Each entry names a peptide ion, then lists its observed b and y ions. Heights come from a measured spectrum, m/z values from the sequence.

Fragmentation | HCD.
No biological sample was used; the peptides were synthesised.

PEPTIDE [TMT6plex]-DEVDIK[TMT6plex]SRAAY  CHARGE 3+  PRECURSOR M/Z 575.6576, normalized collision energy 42
182.0812 / 19 y_1, 253.1183 / 6 y_2, 345.1971 / 30 b_1, 462.7769 / 2 y_6++,
474.2397 / 48 b_2, 480.2565 / 5 y_4, 519.3189 / 57 y_7++, 567.2885 / 10 y_5,
573.3082 / 19 b_3, 576.8323 / 4 y_8++, 579.8422 / 34 b_6++, 623.3582 / 12 b_7++,
626.3666 / 9 y_9++, 688.3351 / 100 b_4, 690.8879 / 16 y_10++, 801.4192 / 10 b_5,
924.5464 / 3 y_6, 1037.6305 / 2 y_7, 1152.6575 / 4 y_8

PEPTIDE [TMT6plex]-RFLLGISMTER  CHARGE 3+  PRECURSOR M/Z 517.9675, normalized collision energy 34
175.1190 / 100 y_1, 193.6393 / 10 b_1++, 267.1735 / 11 b_2++, 304.1616 / 5 y_2,
323.7155 / 18 b_3++, 368.6866 / 4 y_6++, 380.2576 / 11 b_4++, 386.2713 / 9 b_1,
405.2092 / 22 y_3, 408.7683 / 29 b_5++, 465.3103 / 28 b_6++, 508.8264 / 58 b_7++,
536.2497 / 23 y_4, 574.3466 / 32 b_8++, 623.2817 / 92 y_5, 624.8704 / 42 b_9++,
646.4238 / 4 b_3, 689.3917 / 50 b_10++, 736.3658 / 12 y_6, 793.3873 / 48 y_7,
816.5293 / 14 b_5, 906.4713 / 11 y_8, 929.6134 / 4 b_6, 1016.6454 / 5 b_7,
1019.5554 / 4 y_9

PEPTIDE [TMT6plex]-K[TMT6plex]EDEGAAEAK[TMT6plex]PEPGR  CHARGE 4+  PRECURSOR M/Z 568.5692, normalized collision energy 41
175.1190 / 41 y_1, 232.1404 / 3 y_2, 278.1479 / 2 y_5++, 294.2177 / 6 b_1++,
329.1932 / 100 y_3, 358.7390 / 11 b_2++, 416.2525 / 82 b_3++, 456.7769 / 5 y_6++,
458.2358 / 3 y_4, 480.7737 / 17 b_4++, 492.2954 / 20 y_7++, 509.2845 / 22 b_5++,
544.8030 / 31 b_6++, 555.2885 / 52 y_5, 556.8167 / 4 y_8++, 572.9960 / 47 b_10+++,
580.3216 / 23 b_7++, 587.4281 / 3 b_1, 592.3353 / 8 y_9++, 605.3469 / 5 b_11+++,
627.8538 / 5 y_10++, 644.8429 / 35 b_8++, 648.3611 / 32 b_12+++, 656.3646 / 17 y_11++,
680.3615 / 16 b_9++, 699.7192 / 17 b_14+++, 720.8859 / 20 y_12++, 778.3993 / 7 y_13++,
831.4976 / 5 b_3, 842.9206 / 7 y_14++, 858.9904 / 2 b_10++, 912.5464 / 3 y_6,
960.5402 / 2 b_4, 1017.5617 / 2 b_5, 1088.5988 / 4 b_6, 1112.6261 / 5 y_8,
1159.6359 / 3 b_7, 1183.6632 / 2 y_9, 1288.6785 / 6 b_8, 1311.7218 / 1 y_11,
1359.7156 / 2 b_9

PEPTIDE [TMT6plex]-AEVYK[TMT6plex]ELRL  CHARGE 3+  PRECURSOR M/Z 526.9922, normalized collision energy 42
132.1019 / 6 y_1, 288.2030 / 93 y_2, 301.2073 / 26 b_1, 401.2871 / 63 y_3,
430.2499 / 57 b_2, 444.2974 / 2 y_5++, 525.3234 / 65 b_5++, 525.8291 / 37 y_6++,
529.3184 / 44 b_3, 530.3297 / 14 y_4, 575.3633 / 9 y_7++, 589.8447 / 100 b_6++,
639.8846 / 7 y_8++, 646.3867 / 25 b_7++, 692.3817 / 12 b_4, 887.5876 / 2 y_5,
1050.6509 / 2 y_6, 1149.7194 / 1 y_7, 1278.7620 / 1 y_8

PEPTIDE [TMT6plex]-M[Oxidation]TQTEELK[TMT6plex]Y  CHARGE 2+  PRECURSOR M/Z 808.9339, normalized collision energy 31
377.2056 / 48 b_1, 478.2533 / 15 b_2, 539.3391 / 73 y_2, 606.3119 / 16 b_3,
652.4232 / 79 y_3, 707.3596 / 9 b_4, 718.3970 / 72 b_8++, 781.4657 / 65 y_4,
836.4022 / 18 b_5, 910.5083 / 49 y_5, 965.4447 / 33 b_6, 1011.5560 / 67 y_6,
1078.5288 / 18 b_7, 1139.6146 / 91 y_7, 1240.6622 / 100 y_8